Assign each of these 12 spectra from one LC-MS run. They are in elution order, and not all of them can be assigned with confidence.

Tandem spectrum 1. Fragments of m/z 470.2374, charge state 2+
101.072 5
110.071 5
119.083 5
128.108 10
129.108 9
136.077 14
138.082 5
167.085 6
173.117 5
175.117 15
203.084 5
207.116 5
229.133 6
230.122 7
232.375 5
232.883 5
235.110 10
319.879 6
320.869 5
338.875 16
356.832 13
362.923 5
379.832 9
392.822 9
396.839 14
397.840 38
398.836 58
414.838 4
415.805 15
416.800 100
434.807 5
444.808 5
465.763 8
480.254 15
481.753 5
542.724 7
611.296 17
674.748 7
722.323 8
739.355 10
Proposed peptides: {"VTQMAYAR": "near certain"}
Monoisotopic mass: 938.4644 Da | Intensity explained: 18% | Protein match: Phosphomethylpyrimidine synthase (thiC, Q8NQW7) | Location: 115-122 | Organism: Corynebacterium glutamicum | Observed mass: 938.460 Da
Ion assignments:
101.072 5 immonium Q
110.071 5 none
119.083 5 none
128.108 10 none
129.108 9 none
136.077 14 immonium Y
138.082 5 none
167.085 6 none
173.117 5 none
175.117 15 y1
203.084 5 none
207.116 5 none
229.133 6 y2-NH3
230.122 7 none
232.375 5 none
232.883 5 none
235.110 10 none
319.879 6 none
320.869 5 none
338.875 16 none
356.832 13 none
362.923 5 none
379.832 9 none
392.822 9 none
396.839 14 none
397.840 38 none
398.836 58 none
414.838 4 none
415.805 15 none
416.800 100 none
434.807 5 none
444.808 5 none
465.763 8 none
480.254 15 y4
481.753 5 none
542.724 7 none
611.296 17 y5
674.748 7 none
722.323 8 y6-NH3
739.355 10 y6

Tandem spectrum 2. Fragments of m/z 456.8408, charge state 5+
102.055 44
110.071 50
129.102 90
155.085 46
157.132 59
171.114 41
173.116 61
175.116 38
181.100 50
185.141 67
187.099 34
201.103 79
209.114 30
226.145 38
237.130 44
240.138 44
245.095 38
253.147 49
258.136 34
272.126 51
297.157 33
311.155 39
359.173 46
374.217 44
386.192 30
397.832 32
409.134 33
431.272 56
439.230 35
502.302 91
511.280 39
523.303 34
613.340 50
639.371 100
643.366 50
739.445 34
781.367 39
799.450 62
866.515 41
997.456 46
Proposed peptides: {"LAEAQAPM(ox)GEATVEKVHAAGRK": "toss-up"}
Observed mass: 2279.168 Da
Ion assignments:
102.055 44 immonium E
110.071 50 immonium H
129.102 90 y1-H2O
155.085 46 none
157.132 59 a2
171.114 41 none
173.116 61 none
175.116 38 none
181.100 50 none
185.141 67 none
187.099 34 none
201.103 79 none
209.114 30 none
226.145 38 none
237.130 44 none
240.138 44 none
245.095 38 none
253.147 49 none
258.136 34 none
272.126 51 internal AEA
297.157 33 internal QAP
311.155 39 none
359.173 46 none
374.217 44 none
386.192 30 none
397.832 32 none
409.134 33 none
431.272 56 y4
439.230 35 none
502.302 91 y5
511.280 39 none
523.303 34 none
613.340 50 none
639.371 100 y6
643.366 50 none
739.445 34 none
781.367 39 none
799.450 62 none
866.515 41 y8
997.456 46 none

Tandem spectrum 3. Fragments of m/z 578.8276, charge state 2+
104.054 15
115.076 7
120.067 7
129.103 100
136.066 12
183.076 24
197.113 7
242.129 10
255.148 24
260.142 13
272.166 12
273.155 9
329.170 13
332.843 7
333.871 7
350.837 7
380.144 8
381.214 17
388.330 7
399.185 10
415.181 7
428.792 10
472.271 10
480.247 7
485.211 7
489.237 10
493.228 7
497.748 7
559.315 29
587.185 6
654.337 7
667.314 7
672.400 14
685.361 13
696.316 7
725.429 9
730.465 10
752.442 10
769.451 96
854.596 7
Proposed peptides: {"AGMKPISTVPR": "near certain"}
Monoisotopic mass: 1155.6434 Da | Intensity explained: 30% | Protein match: Chorismate synthase (aroC, Q9X5D0) | Location: 320-330 | Organism: Corynebacterium glutamicum | Observed mass: 1155.641 Da
Ion assignments:
104.054 15 immonium M
115.076 7 none
120.067 7 none
129.103 100 none
136.066 12 none
183.076 24 none
197.113 7 none
242.129 10 none
255.148 24 none
260.142 13 none
272.166 12 y2
273.155 9 none
329.170 13 none
332.843 7 none
333.871 7 none
350.837 7 none
380.144 8 none
381.214 17 none
388.330 7 none
399.185 10 none
415.181 7 none
428.792 10 none
472.271 10 none
480.247 7 none
485.211 7 none
489.237 10 none
493.228 7 none
497.748 7 none
559.315 29 y5
587.185 6 none
654.337 7 none
667.314 7 none
672.400 14 y6
685.361 13 b7
696.316 7 none
725.429 9 none
730.465 10 none
752.442 10 none
769.451 96 y7
854.596 7 none

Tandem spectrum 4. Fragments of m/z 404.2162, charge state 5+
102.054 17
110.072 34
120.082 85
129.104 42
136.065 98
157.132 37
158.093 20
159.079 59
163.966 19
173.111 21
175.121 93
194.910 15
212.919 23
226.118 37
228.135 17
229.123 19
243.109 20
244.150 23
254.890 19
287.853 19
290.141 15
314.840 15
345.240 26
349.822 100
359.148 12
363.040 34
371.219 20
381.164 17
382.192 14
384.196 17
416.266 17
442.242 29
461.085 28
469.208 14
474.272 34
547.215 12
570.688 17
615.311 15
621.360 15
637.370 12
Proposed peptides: {"KFNAAIEAGDKDAAQAQLR": "toss-up"}
Observed mass: 2016.045 Da
Ion assignments:
102.054 17 immonium E
110.072 34 none
120.082 85 immonium F
129.104 42 none
136.065 98 none
157.132 37 none
158.093 20 y1-NH3
159.079 59 none
163.966 19 none
173.111 21 none
175.121 93 y1
194.910 15 none
212.919 23 none
226.118 37 none
228.135 17 none
229.123 19 none
243.109 20 none
244.150 23 y4^2+
254.890 19 none
287.853 19 none
290.141 15 none
314.840 15 none
345.240 26 none
349.822 100 none
359.148 12 none
363.040 34 none
371.219 20 none
381.164 17 none
382.192 14 none
384.196 17 none
416.266 17 y3
442.242 29 none
461.085 28 none
469.208 14 none
474.272 34 none
547.215 12 none
570.688 17 none
615.311 15 none
621.360 15 none
637.370 12 none

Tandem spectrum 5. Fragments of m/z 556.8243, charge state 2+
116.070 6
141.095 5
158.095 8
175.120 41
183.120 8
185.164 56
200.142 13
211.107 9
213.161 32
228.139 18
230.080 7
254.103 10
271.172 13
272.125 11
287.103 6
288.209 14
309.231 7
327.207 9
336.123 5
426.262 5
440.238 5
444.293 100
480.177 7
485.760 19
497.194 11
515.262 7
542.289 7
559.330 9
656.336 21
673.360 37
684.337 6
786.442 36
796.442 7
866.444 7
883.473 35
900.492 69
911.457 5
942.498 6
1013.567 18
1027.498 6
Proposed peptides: {"VLNLNDGVLR": "near certain"}
Monoisotopic mass: 1111.6350 Da | Intensity explained: 74% | Protein match: Small ribosomal subunit protein bS6 (rpsF, Q8NLF9) | Location: 78-87 | Organism: Corynebacterium glutamicum | Observed mass: 1111.634 Da
Ion assignments:
116.070 6 none
141.095 5 none
158.095 8 y1-NH3
175.120 41 y1
183.120 8 none
185.164 56 a2
200.142 13 none
211.107 9 none
213.161 32 b2
228.139 18 none
230.080 7 internal ND
254.103 10 none
271.172 13 y2-NH3
272.125 11 internal DGV
287.103 6 none
288.209 14 y2
309.231 7 none
327.207 9 b3
336.123 5 none
426.262 5 none
440.238 5 none
444.293 100 y4
480.177 7 none
485.760 19 none
497.194 11 none
515.262 7 none
542.289 7 y5-NH3
559.330 9 y5
656.336 21 y6-NH3
673.360 37 y6
684.337 6 none
786.442 36 y7
796.442 7 none
866.444 7 none
883.473 35 y8-NH3
900.492 69 y8
911.457 5 none
942.498 6 none
1013.567 18 y9
1027.498 6 none

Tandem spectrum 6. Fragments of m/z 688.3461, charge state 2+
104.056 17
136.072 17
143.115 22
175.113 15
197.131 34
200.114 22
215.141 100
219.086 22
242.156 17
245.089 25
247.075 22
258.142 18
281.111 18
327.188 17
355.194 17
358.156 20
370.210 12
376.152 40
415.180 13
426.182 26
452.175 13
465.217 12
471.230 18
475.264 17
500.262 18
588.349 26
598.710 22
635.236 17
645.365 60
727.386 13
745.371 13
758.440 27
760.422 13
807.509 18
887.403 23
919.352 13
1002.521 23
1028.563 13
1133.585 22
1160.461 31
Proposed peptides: {"EIMDELGIAQTR": "very likely"}
Monoisotopic mass: 1374.6813 Da | Intensity explained: 31% | Protein match: Integration host factor-like helix-two turn-helix domain-containing protein (Cgl1607, Q8NQ41) | Location: 74-85 | Organism: Corynebacterium glutamicum | Observed mass: 1374.678 Da
Ion assignments:
104.056 17 none
136.072 17 none
143.115 22 none
175.113 15 none
197.131 34 none
200.114 22 none
215.141 100 a2
219.086 22 none
242.156 17 none
245.089 25 none
247.075 22 none
258.142 18 none
281.111 18 none
327.188 17 none
355.194 17 none
358.156 20 none
370.210 12 internal GIAQ
376.152 40 none
415.180 13 internal DELG
426.182 26 none
452.175 13 none
465.217 12 none
471.230 18 none
475.264 17 y4
500.262 18 none
588.349 26 y5
598.710 22 none
635.236 17 none
645.365 60 y6
727.386 13 none
745.371 13 none
758.440 27 y7
760.422 13 none
807.509 18 none
887.403 23 none
919.352 13 none
1002.521 23 y9
1028.563 13 none
1133.585 22 none
1160.461 31 none

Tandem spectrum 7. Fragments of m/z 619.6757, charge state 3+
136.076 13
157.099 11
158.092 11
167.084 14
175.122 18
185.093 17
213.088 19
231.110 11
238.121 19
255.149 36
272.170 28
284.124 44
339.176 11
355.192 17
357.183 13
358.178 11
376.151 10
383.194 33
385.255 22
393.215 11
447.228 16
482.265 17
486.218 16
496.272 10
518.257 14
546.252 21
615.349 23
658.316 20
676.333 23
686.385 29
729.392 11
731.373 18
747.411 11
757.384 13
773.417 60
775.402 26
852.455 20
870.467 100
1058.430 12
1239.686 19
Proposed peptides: {"KTYPDAVVLPSATELPR": "near certain"}
Monoisotopic mass: 1856.0044 Da | Intensity explained: 76% | Protein match: Uncharacterized protein (Cgl2882, Q8NLQ7) | Location: 511-527 | Organism: Corynebacterium glutamicum | Observed mass: 1856.005 Da
Ion assignments:
136.076 13 immonium Y
157.099 11 internal PS-CO
158.092 11 y1-NH3
167.084 14 internal PS-H2O
175.122 18 y1
185.093 17 internal PS
213.088 19 internal PD
231.110 11 none
238.121 19 none
255.149 36 y2-NH3
272.170 28 y2
284.124 44 internal PDA
339.176 11 none
355.192 17 none
357.183 13 none
358.178 11 none
376.151 10 internal YPD
383.194 33 internal PDAV
385.255 22 y3
393.215 11 b3
447.228 16 none
482.265 17 internal PDAVV
486.218 16 internal PSATE
496.272 10 none
518.257 14 none
546.252 21 none
615.349 23 y5
658.316 20 b6-H2O
676.333 23 b6
686.385 29 y6
729.392 11 none
731.373 18 none
747.411 11 a7
757.384 13 b7-H2O
773.417 60 y7
775.402 26 b7
852.455 20 y8-H2O
870.467 100 y8
1058.430 12 none
1239.686 19 none

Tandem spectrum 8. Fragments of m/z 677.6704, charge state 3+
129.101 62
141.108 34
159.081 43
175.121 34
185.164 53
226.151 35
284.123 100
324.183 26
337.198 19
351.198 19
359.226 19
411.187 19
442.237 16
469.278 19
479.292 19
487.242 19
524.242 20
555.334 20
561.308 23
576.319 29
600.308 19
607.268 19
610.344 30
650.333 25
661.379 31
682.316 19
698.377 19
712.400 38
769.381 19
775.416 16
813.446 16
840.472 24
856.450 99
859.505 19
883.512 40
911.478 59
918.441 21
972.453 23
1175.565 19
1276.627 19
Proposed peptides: {"SAPADLSLTGFDGTHMALAR": "very likely"}
Monoisotopic mass: 2029.9891 Da | Intensity explained: 18% | Protein match: HTH-type transcriptional regulator IpsA (ipsA, Q8NMF0) | Location: 291-310 | Organism: Corynebacterium glutamicum | Observed mass: 2029.989 Da
Ion assignments:
129.101 62 none
141.108 34 none
159.081 43 none
175.121 34 y1
185.164 53 none
226.151 35 none
284.123 100 none
324.183 26 none
337.198 19 none
351.198 19 none
359.226 19 none
411.187 19 none
442.237 16 none
469.278 19 none
479.292 19 none
487.242 19 none
524.242 20 none
555.334 20 none
561.308 23 y5
576.319 29 none
600.308 19 none
607.268 19 none
610.344 30 none
650.333 25 none
661.379 31 none
682.316 19 none
698.377 19 y6
712.400 38 none
769.381 19 none
775.416 16 none
813.446 16 none
840.472 24 none
856.450 99 b9
859.505 19 none
883.512 40 none
911.478 59 none
918.441 21 none
972.453 23 none
1175.565 19 b12
1276.627 19 y12

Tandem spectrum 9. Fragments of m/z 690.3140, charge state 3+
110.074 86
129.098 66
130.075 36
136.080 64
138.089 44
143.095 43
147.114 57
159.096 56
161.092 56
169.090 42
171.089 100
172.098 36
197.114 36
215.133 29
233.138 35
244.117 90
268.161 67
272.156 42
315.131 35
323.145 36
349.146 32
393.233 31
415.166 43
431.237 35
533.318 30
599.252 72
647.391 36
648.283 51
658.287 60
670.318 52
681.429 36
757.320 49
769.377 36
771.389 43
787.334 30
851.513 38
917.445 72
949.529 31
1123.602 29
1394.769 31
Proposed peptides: {"TSAENFHAMYPGMEGWLK": "toss-up"}
Observed mass: 2067.920 Da
Ion assignments:
110.074 86 immonium H
129.098 66 none
130.075 36 none
136.080 64 none
138.089 44 none
143.095 43 none
147.114 57 y1
159.096 56 none
161.092 56 a2
169.090 42 none
171.089 100 none
172.098 36 none
197.114 36 none
215.133 29 none
233.138 35 none
244.117 90 none
268.161 67 none
272.156 42 none
315.131 35 none
323.145 36 none
349.146 32 none
393.233 31 none
415.166 43 none
431.237 35 none
533.318 30 none
599.252 72 none
647.391 36 none
648.283 51 none
658.287 60 none
670.318 52 none
681.429 36 none
757.320 49 none
769.377 36 none
771.389 43 none
787.334 30 b7
851.513 38 none
917.445 72 y8
949.529 31 none
1123.602 29 none
1394.769 31 none

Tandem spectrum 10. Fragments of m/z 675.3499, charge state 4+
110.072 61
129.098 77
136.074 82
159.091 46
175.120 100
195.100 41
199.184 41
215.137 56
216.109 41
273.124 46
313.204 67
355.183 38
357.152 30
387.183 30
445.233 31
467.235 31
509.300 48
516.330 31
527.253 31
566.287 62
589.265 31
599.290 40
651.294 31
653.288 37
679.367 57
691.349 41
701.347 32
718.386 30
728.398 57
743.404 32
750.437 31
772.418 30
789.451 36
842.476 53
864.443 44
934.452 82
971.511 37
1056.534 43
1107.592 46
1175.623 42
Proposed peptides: {"LLERSEAAEGPAAEVLKATAGMVNDR": "toss-up"}
Observed mass: 2697.370 Da
Ion assignments:
110.072 61 none
129.098 77 none
136.074 82 none
159.091 46 none
175.120 100 y1
195.100 41 none
199.184 41 a2
215.137 56 none
216.109 41 none
273.124 46 y2-NH3
313.204 67 none
355.183 38 none
357.152 30 none
387.183 30 none
445.233 31 none
467.235 31 none
509.300 48 none
516.330 31 none
527.253 31 none
566.287 62 none
589.265 31 none
599.290 40 none
651.294 31 none
653.288 37 none
679.367 57 none
691.349 41 none
701.347 32 none
718.386 30 none
728.398 57 b6
743.404 32 none
750.437 31 none
772.418 30 none
789.451 36 none
842.476 53 none
864.443 44 none
934.452 82 y9
971.511 37 none
1056.534 43 b10
1107.592 46 none
1175.623 42 y11

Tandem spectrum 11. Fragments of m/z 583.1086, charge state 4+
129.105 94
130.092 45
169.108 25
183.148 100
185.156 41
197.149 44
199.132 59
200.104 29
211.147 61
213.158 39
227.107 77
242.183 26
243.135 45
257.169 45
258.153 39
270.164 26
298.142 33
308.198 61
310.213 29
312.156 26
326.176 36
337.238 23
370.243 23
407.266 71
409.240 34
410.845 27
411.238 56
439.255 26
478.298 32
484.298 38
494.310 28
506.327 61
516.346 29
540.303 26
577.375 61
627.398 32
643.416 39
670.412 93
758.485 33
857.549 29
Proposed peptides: {"KILESVPPIVVAPEVLELKQK": "very likely"}
Monoisotopic mass: 2328.4032 Da | Intensity explained: 12% | Protein match: Phospho-2-dehydro-3-deoxyheptonate aldolase (Cgl2178, Q8NNL5) | Location: 50-70 | Organism: Corynebacterium glutamicum | Observed mass: 2328.405 Da
Ion assignments:
129.105 94 none
130.092 45 none
169.108 25 none
183.148 100 none
185.156 41 none
197.149 44 none
199.132 59 none
200.104 29 none
211.147 61 none
213.158 39 none
227.107 77 none
242.183 26 b2
243.135 45 none
257.169 45 none
258.153 39 none
270.164 26 none
298.142 33 none
308.198 61 none
310.213 29 none
312.156 26 none
326.176 36 none
337.238 23 none
370.243 23 none
407.266 71 none
409.240 34 none
410.845 27 none
411.238 56 none
439.255 26 none
478.298 32 none
484.298 38 none
494.310 28 none
506.327 61 none
516.346 29 y4
540.303 26 none
577.375 61 none
627.398 32 none
643.416 39 none
670.412 93 b6
758.485 33 y6
857.549 29 y7

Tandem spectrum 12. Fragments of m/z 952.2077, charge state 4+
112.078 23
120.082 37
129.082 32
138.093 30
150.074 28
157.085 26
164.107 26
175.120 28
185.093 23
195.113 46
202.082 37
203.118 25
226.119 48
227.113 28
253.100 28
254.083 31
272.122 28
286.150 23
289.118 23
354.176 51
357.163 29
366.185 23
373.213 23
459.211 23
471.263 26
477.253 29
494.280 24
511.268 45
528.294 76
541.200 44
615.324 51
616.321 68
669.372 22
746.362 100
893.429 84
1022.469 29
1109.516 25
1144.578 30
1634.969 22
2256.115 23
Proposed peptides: {"NSSLPAGFVRDVEERLNELEAAANNSEFMSPQQR": "very likely"}
Monoisotopic mass: 3804.8126 Da | Intensity explained: 54% | Protein match: Uncharacterized protein (Cgl2932, Q8NLL0) | Location: 153-186 | Organism: Corynebacterium glutamicum | Observed mass: 3804.802 Da
Ion assignments:
112.078 23 none
120.082 37 immonium F
129.082 32 none
138.093 30 none
150.074 28 none
157.085 26 none
164.107 26 none
175.120 28 y1
185.093 23 internal SP
195.113 46 none
202.082 37 b2
203.118 25 none
226.119 48 internal PQ
227.113 28 none
253.100 28 none
254.083 31 none
272.122 28 internal EAA
286.150 23 y2-NH3
289.118 23 b3
354.176 51 internal PQQ
357.163 29 none
366.185 23 none
373.213 23 none
459.211 23 none
471.263 26 none
477.253 29 none
494.280 24 none
511.268 45 y4-NH3
528.294 76 y4
541.200 44 none
615.324 51 y5
616.321 68 none
669.372 22 none
746.362 100 y6
893.429 84 y7
1022.469 29 y8
1109.516 25 y9
1144.578 30 b11
1634.969 22 none
2256.115 23 b20

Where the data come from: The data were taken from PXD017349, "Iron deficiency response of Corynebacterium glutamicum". In terms of species, the sample is from Corynebacterium glutamicum ATCC 13032. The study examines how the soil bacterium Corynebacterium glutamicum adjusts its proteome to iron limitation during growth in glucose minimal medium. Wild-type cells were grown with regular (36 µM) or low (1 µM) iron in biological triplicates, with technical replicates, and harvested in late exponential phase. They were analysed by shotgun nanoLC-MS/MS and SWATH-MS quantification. Recorded for this sample: strain: ATCC 13032; genotype: wild type; material: cells; medium: glucose minimal medium; time: late exponential phase; treatment: regular iron; dose: 36 µM iron. The protease here was trypsin. Run on TripleTOF 6600.